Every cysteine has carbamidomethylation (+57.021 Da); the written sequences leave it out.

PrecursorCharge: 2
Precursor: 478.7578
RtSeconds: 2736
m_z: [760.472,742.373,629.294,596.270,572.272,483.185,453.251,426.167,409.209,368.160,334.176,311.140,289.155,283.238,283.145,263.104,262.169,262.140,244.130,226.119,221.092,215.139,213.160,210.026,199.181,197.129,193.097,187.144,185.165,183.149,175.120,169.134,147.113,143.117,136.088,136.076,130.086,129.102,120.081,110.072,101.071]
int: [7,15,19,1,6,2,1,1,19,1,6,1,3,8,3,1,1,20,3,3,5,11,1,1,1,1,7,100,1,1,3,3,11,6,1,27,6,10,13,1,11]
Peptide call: TIIGYFDK
Posterior probability: 99%
Formula: C46H69N9O13
Theoretical neutral mass: 955.5015 Da
Share of listed intensity explained: 84%
Bonds covered: 6 of 7
From protein: Dedicator of cytokinesis protein 2 (Dock2, Q8C3J5)
Protein positions: 1282-1289
Observed mass: 955.501 Da
Order not fixed by the main ion series: T1-I2
Fragment matches:
y1 147.113
y2 262.140
y3 409.209
y4 572.272
y5 629.294
y6 742.373
b2 215.139
y1-H2O 129.102
y1-NH3 130.086
y2-H2O 244.130
b2-H2O 197.129
a2 187.144
int(GY-CO) 193.097
int(GY) 221.092
int(FD) 263.104
int(YF-CO) 283.145
int(YF) 311.140
int(IGY) 334.176
int(GYF) 368.160
int(YFD) 426.167
int(GYFD) 483.185
Imm-F 120.081
Imm-Y 136.076

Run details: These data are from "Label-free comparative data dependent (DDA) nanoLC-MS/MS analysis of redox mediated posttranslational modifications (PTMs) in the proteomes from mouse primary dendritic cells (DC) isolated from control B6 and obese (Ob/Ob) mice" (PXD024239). The sample originates from Mus musculus. Protease: trypsin. The peptides were measured on Q Exactive HF.